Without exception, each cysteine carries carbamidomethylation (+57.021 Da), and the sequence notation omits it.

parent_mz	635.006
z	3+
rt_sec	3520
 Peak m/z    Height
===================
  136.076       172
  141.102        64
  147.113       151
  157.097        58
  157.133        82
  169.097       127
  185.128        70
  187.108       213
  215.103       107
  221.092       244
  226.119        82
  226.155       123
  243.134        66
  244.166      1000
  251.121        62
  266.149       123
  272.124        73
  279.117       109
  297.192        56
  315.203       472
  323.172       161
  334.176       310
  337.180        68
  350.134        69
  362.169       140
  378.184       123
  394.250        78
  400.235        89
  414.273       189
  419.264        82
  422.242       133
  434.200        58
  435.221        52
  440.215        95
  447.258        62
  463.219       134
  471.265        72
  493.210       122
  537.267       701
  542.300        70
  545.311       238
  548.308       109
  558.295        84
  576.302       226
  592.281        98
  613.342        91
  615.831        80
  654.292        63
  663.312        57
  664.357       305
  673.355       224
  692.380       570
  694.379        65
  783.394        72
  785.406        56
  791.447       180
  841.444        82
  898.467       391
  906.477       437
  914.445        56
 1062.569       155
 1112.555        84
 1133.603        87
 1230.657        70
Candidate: YGLIEPPAGVDVFMVAPK (confidence 0.99)
Mods: none; Chemical formula: C90H139N19O24S; Monoisotopic mass: 1901.9961 Da; Share of listed intensity explained: 86%; Backbone bonds with an ion: 16 of 17; Protein match: Ketol-acid reductoisomerase (NADP(+)) (ilvC, Q0RDI8); Residues: 114-131; Species: Frankia alni; Order not fixed by the main ion series: Y1-G2
Annotated peaks: 147.113 y(1) +K | 244.166 y(2) +P | 315.203 y(3) +A | 414.273 y(4) +V | 545.311 y(5) +M | 692.380 y(6) +F | 791.447 y(7) +V | 906.477 y(8) +D | 1062.569 y(10) +GV | 1133.603 y(11) +A | 1230.657 y(12) +P | 615.831 y(12) 2+ | 664.357 y(13) 2+ +P | 221.092 b(2) +YG | 334.176 b(3) +L | 447.258 b(4) +I | 576.302 b(5) +E | 673.355 b(6) +P | 841.444 b(8) +PA | 898.467 b(9) +G | 1112.555 b(11) +VD | 226.155 y(2)-H2O | 297.192 y(3)-H2O | 558.295 b(5)-H2O | 419.264 a(4) | 548.308 a(5) | 141.102 internal-PA-CO | 157.097 internal-GV | 169.097 internal-PA | 187.108 internal-VD-CO | 215.103 internal-VD | 226.119 internal-PAG | 243.134 internal-IE | 251.121 internal-FM-CO | 266.149 internal-PPA | 272.124 internal-GVD | 279.117 internal-FM | 323.172 internal-PPAG | 362.169 internal-DVF | 378.184 internal-VFM | 422.242 internal-PPAGV | 440.215 internal-PAGVD | 493.210 internal-DVFM | 537.267 internal-PPAGVD | 136.076 imm(Y)

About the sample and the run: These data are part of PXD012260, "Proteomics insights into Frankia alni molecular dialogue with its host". This sample is of Frankia alni ACN14a origin. The sample: strain: ACN14a. Proteolytic enzyme: trypsin. Instrument used: Q Exactive.